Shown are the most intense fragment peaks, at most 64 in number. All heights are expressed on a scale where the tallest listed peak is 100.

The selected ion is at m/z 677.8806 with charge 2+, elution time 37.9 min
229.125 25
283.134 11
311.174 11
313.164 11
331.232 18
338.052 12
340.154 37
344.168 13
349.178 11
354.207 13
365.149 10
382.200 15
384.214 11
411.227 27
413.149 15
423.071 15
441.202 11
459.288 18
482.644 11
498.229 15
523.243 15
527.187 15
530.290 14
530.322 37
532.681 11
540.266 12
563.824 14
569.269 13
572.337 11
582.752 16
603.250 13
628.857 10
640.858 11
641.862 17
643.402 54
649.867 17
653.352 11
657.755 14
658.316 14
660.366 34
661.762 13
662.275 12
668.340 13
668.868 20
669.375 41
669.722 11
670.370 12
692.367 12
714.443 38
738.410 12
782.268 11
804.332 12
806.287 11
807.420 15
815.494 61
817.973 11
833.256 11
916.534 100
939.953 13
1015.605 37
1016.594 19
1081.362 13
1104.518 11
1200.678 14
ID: GPGQVTTALAGAAIK (confidence 99%)
Calculated monoisotopic mass: 1353.7616 Da
Mass error: -11.0 ppm
Precursor neutral mass: 1353.747 Da
Interpreted peaks: 331.23 y3 | 340.15 b4 | 459.29 y5 | 523.24 b6-NH3 | 530.32 y6 | 540.27 b6 | 563.82 y12-NH3²⁺ | 572.34 y12²⁺ | 640.86 y14-NH3²⁺ | 643.40 y7 | 668.87 precursor-H2O²⁺ | 669.38 precursor-NH3²⁺ | 714.44 y8 | 807.42 b9-H2O | 815.49 y9 | 916.53 y10 | 1015.61 y11 | 1200.68 y13

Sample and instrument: Sample details: organism: Macaca fascicularis; material: sperm. Digest: trypsin. Data acquired on timsTOF Pro.